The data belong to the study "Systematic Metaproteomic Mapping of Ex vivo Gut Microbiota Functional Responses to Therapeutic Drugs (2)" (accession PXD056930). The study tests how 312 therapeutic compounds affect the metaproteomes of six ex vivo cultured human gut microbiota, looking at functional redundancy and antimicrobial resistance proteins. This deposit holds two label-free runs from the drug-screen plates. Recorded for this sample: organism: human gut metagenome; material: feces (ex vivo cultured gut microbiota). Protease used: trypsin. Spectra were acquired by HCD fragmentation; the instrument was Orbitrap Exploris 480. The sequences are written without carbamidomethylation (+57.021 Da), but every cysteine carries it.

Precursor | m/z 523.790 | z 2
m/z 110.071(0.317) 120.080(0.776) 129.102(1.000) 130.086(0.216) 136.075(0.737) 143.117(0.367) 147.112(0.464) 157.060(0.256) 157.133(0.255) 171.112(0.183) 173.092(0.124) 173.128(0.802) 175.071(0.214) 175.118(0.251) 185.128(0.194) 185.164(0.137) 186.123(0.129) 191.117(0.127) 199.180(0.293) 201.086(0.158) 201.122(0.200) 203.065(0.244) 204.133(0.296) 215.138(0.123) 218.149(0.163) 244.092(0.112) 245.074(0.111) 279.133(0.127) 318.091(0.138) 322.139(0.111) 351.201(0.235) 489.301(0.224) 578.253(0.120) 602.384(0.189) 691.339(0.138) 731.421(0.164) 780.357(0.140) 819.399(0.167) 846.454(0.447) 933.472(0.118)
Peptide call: SLDQLETLK (about even)
Measured neutral mass: 1045.565 Da
Peaks accounted for: y1-18 = 129.102, y1-17 = 130.086, y1 = 147.112, a2 = 173.128, b2 = 201.122, y6 = 731.421, y7 = 846.454